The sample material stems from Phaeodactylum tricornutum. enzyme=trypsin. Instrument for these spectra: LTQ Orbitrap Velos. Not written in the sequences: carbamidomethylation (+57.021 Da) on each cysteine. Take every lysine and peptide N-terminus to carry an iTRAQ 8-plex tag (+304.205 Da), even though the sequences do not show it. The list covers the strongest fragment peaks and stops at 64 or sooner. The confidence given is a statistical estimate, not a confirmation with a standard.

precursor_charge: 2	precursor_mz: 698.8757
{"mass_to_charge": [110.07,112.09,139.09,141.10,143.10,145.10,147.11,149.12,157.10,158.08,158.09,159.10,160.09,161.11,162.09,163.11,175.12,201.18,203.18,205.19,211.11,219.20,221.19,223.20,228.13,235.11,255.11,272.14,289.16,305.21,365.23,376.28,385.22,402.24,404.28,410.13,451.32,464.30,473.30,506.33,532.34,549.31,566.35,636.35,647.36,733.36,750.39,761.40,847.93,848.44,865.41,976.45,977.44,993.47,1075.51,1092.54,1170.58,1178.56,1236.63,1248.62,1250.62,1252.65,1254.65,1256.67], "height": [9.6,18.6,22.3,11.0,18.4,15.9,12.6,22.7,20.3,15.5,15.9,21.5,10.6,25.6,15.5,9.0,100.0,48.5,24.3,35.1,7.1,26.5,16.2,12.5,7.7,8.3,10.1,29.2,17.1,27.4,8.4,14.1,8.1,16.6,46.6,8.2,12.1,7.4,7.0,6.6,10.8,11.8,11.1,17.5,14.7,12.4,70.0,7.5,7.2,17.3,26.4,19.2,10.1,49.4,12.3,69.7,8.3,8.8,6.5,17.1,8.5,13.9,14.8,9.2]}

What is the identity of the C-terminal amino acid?
Arginine, i.e. R.

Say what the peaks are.
y1 +R 175.12; y2 +N 289.16; y3 +L 402.24; y4 +F 549.31; y5 +S 636.35; y6 +N 750.39; y7 +D 865.41; y8 +Q 993.47; b1 +V 404.28; b2 +Q 532.34; b3 +D 647.36; b4 +N 761.40; b5 +S 848.44; y1-NH3 158.09; y2-NH3 272.14; y3-NH3 385.22; y6-NH3 733.36; y8-NH3 976.45; a1 376.28; int(LN) 228.13; int(SF) 235.11; R-NH3 immonium 112.09

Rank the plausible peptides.
VQDNSFLNR - secure

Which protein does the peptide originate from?
Uncharacterized protein (PTTT1_LOCUS25443, A0A8J9X7A8), residues 67 to 75.